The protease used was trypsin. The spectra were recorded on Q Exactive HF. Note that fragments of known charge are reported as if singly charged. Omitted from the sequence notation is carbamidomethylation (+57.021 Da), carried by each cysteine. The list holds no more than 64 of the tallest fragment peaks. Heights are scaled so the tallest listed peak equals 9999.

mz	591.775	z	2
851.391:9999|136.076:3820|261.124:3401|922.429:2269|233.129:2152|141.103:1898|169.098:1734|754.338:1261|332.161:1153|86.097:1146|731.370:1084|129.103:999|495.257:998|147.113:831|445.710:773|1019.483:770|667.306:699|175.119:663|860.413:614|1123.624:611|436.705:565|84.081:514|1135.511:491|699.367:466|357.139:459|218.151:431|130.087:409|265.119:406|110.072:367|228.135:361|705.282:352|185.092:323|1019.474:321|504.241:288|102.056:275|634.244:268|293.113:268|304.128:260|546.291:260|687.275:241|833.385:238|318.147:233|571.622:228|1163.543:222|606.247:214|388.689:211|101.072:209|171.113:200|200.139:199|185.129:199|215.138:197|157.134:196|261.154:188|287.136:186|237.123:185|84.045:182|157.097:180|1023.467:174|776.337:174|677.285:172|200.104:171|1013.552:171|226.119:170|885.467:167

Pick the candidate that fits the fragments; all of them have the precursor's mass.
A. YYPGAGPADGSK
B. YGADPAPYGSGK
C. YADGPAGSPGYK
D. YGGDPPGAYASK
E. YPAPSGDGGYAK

Option E. Totals of matched b and y ions: 2 for A, 2 for B, 2 for C, 2 for D and 10 for E.

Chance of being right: 99%
Ion assignments: 84.081 immonium K-NH3, 129.103 y1-H2O, 130.087 y1-NH3, 136.076 immonium Y, 141.103 PA-CO internal, 147.113 y1, 157.097 PS-CO internal, 169.098 PA internal, 185.092 PS internal, 200.139 y2-H2O, 218.151 y2, 233.129 a2, 261.124 b2, 332.161 b3, 357.139 PSGD internal, 495.257 y5, 667.306 y7, 754.338 y8, 833.385 y9-H2O, 851.391 y9, 922.429 y10, 1019.483 y11